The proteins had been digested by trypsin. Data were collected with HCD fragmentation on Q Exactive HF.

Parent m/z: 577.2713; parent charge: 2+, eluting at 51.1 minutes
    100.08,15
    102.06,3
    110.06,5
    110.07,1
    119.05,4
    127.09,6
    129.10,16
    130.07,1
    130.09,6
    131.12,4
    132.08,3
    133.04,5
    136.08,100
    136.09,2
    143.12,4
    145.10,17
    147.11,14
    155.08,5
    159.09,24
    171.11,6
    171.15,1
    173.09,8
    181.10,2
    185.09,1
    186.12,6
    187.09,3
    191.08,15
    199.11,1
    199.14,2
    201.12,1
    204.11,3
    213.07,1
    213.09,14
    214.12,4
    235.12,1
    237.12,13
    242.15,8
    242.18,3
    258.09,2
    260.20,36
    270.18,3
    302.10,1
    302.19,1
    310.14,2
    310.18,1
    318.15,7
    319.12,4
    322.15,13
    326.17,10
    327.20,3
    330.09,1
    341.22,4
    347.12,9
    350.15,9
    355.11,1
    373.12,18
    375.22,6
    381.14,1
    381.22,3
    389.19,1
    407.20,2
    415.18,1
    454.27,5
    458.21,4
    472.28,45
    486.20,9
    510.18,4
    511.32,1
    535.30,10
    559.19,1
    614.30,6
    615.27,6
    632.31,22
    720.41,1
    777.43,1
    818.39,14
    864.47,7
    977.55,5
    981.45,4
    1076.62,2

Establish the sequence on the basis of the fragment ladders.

Precursor: m/z 577.2713; charge: 2+; neutral mass: 1152.528 Da.

The y ions, taken from the C-terminus, build up from water plus a proton (19.018):
y1 147.11: +128.09 = K
y2 260.20: +113.09 = L/I
y3 375.22: +115.02 = D
y4 472.28: +97.06 = P
y5 632.31: +160.03 = C(+57.02)
y6 818.39: +186.08 = W
y7 981.45: +163.06 = Y
Last y -> MH+ (whole peptide): 172.09 = possibly A + T (order not shown)

Reading, N- to C-terminus: [172.09]YWC(cam)PDLK (unresolved stretches are given as masses). L = Leu or Ile.

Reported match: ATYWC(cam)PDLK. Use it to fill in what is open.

172.09 = AT (calculated 172.085)
Total: 1152.527 Da calculated, 1152.528 Da from the precursor.

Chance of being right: 99%
Ions assigned:
mz,ion
147.11,y1
260.20,y2
375.22,y3
472.28,y4
632.31,y5
818.39,y6
981.45,y7
173.09,b2
129.10,y1-H2O
130.09,y1-NH3
242.18,y2-H2O
454.27,y4-H2O
614.30,y5-H2O
155.08,b2-H2O
318.15,b3-H2O
145.10,a2
185.09,int(PD-CO)
213.09,int(PD)
258.09,int(C(cam)P)
319.12,int(WC(cam)-CO)
322.15,int(YW-CO)
326.17,int(PDL)
347.12,int(WC(cam))
350.15,int(YW)
373.12,int(C(cam)PD)
486.20,int(C(cam)PDL)
510.18,int(YWC(cam))
133.04,imm C(cam)
136.08,imm Y
159.09,imm W
Looks chimeric with: LQVVAVEPTESAVLSGGKPGPHK, 4+, precursor 575.82. Ions: b2 242.15, b3 341.22, b5 511.32, y5 535.30, y7 720.41, y9 864.47, y10 977.55, y11 1076.62